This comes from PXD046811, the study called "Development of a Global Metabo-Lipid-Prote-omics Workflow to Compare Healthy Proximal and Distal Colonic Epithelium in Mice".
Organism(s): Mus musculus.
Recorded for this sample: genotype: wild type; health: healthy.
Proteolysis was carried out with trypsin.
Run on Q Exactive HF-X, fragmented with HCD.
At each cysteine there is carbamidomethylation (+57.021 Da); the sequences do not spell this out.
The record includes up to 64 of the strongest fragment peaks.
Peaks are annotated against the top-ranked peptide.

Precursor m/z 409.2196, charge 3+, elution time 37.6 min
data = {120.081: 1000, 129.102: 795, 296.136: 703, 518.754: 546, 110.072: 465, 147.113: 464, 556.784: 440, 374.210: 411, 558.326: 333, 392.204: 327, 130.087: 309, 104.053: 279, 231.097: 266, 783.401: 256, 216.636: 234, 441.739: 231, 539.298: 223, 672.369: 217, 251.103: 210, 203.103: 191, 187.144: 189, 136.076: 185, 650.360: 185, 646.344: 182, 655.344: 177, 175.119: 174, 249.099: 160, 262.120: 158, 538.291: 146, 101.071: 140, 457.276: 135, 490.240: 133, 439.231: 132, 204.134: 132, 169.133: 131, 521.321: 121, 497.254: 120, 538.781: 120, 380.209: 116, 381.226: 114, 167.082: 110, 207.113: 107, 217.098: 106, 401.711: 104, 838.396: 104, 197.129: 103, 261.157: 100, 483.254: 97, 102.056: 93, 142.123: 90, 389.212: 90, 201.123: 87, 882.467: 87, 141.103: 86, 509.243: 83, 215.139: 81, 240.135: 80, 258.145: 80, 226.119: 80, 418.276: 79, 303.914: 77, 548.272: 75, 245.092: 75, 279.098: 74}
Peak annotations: 147.11 = y1 +K | 646.34 = y5 | 783.40 = y6 +H | 392.20 = y6 2+ | 882.47 = y7 +V | 441.74 = y7 2+ | 556.78 = y9 2+ +TE | 215.14 = b2 +LT | 838.40 = b7 | 129.10 = y1-H2O | 130.09 = y1-NH3 | 258.15 = y2-NH3 | 497.25 = y8-H2O 2+ | 548.27 = y9-NH3 2+ | 197.13 = b2-H2O | 187.14 = a2 | 101.07 = Q immonium | 102.06 = E immonium | 110.07 = H immonium
Call: LTEVHEELQK, probability 99%
Elemental formula: C53H88N14O19 | Mass error: +1.6 ppm | Bond coverage: 7 of 9 | Taxon: Mus musculus | Neutral mass: 1224.637 Da | Order not shown by the fragments: L8-Q9